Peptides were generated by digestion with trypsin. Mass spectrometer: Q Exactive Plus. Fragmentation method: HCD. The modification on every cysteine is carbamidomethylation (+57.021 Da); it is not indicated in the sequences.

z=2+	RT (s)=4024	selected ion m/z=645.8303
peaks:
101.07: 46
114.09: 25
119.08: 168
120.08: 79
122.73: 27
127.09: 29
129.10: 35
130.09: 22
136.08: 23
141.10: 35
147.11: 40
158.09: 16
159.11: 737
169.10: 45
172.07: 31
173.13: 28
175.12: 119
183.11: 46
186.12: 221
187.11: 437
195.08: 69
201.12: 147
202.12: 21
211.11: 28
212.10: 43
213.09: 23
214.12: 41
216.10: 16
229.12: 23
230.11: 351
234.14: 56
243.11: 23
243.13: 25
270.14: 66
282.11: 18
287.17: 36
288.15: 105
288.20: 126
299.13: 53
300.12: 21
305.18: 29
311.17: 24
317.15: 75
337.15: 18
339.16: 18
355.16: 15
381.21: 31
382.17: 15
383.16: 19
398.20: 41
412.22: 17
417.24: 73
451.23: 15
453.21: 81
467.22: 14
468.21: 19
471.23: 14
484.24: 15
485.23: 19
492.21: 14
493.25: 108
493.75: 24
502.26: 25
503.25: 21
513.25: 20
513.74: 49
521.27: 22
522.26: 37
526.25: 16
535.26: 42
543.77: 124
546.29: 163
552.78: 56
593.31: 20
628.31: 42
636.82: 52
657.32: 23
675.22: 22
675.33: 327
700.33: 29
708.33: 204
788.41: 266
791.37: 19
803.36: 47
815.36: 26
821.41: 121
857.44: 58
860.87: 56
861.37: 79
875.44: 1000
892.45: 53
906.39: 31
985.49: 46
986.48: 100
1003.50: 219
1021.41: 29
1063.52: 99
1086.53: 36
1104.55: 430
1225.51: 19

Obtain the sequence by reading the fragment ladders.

The precursor has m/z 645.8303 and charge 2+, which gives a neutral mass of 1289.646 Da.

y ladder as read from the C-terminus, with water plus a proton (19.018) as the base:
y1 175.12: +156.10 = R
y2 288.20: +113.08 = L/I
y3 417.24: +129.04 = E
y4 546.29: +129.05 = E
y5 675.33: +129.04 = E
y6 788.41: +113.08 = L/I
y7 875.44: +87.03 = S
y8 1003.50: +128.06 = Q
y9 1104.55: +101.05 = T
Mass difference, last y ion to MH+: 186.10 = a gap consistent with S + V

The b ions, taken from the N-terminus, build up from a proton (1.007):
b2 187.11: +186.10 = a gap consistent with S + V
b3 288.15: +101.04 = T
b5 503.25: +215.10 = a gap consistent with N + T, or Q + S

The steps fix [186.10 Da]TQSLEEELR, where a mass stands for residues that they leave open. L stands for leucine or isoleucine, which have the same mass.

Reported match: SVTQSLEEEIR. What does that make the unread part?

SV weighs 186.100, for the gap of 186.10.
Calculated mass 1289.646 Da; observed 1289.646 Da.

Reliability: 99%
Matched peaks:
- y7, 875.44
- a2, 159.11
- b2, 187.11
- y9, 1104.55
- internal TQ, 230.11
- y5, 675.33
- y6, 788.41
- y8, 1003.50
- y4, 546.29
- internal VT, 201.12
- y2, 288.20
- y9-H2O(2+), 543.77
- y1, 175.12
- y8-H2O(2+), 493.25
- b3, 288.15
- y8-NH3, 986.48
- internal TQS, 317.15
- y3, 417.24
- b3-H2O, 270.14
- y7-H2O, 857.44
- y9(2+), 552.78
- internal TQS-H2O, 299.13
- parent-H2O(2+), 636.82
- imm. Q, 101.07
- internal VT-H2O, 183.11
- y8-H2O, 985.49
- b2-H2O, 169.10
- internal TQ-H2O, 212.10
- b4-H2O, 398.20
- internal VT-CO, 173.13
- y8(2+), 502.26
- internal LE, 243.13
- y8-NH3(2+), 493.75
- y5-H2O, 657.32
- internal TQ-CO, 202.12
- b5, 503.25
- y10-H2O(2+), 593.31
- b5-H2O, 485.23
- internal QS, 216.10
- y1-NH3, 158.09
Likely interfering peptide: EVGNALGEAFER (2+), giving b2 229.12, y3 451.23, y4 522.26, y6 708.33, y7 821.41, y8 892.45, y10 1063.52